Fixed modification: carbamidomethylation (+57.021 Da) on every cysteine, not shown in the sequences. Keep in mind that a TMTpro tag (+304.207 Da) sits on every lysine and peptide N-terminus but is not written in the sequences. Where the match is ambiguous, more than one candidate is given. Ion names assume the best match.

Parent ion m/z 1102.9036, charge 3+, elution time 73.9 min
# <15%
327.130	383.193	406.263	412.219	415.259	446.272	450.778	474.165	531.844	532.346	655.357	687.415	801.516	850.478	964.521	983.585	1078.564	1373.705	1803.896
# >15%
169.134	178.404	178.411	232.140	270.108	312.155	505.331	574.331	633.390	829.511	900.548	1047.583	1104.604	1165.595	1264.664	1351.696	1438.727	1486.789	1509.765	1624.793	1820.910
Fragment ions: 633.390 is b3, 1820.910 is y17, 829.511 is b5, 900.548 is b6, 1165.595 is y10, 1047.583 is b7, 1486.789 is b12, 1438.727 is y13, 1509.765 is y14, 505.331 is b2, 1104.604 is b8, 270.108 is int. GPD, 312.155 is int. PVD, 1624.793 is y15, 1264.664 is y11, 574.331 is y5, 232.140 is y2, 1351.696 is y12, 327.130 is int. GPDG, 446.272 is y4, 383.193 is int. PDGL, 801.516 is a5, 1078.564 is y9, 1803.896 is y17-NH3, 983.585 is b7-CH4SO, 406.263 is b1, 964.521 is y8, 687.415 is y6, 1373.705 is b11, 850.478 is y7
Rank 1: TVQPVAM(+15.99)GPDGLPVDASSVSNNYIQTLGR
Confidence: 99%
PTMs: oxidation on M7; Chemical formula: C136[13C]7H233N37[15N]2O48S; Error: +0.1 ppm; Share of listed intensity explained: 75%; Bonds covered: 22 of 28; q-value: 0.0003; Source protein: Catenin delta-1 (CTNND1, O60716); Location: 152-180; Residues the ladder does not order: P4-V5, P9-G11, P13-V14, T26-L27, G28-R29

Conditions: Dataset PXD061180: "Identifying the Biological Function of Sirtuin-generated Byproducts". The origin of the sample is Homo sapiens. Digestion was done with trypsin. Tandem mass spectra were obtained on Orbitrap Fusion Lumos by means of HCD fragmentation.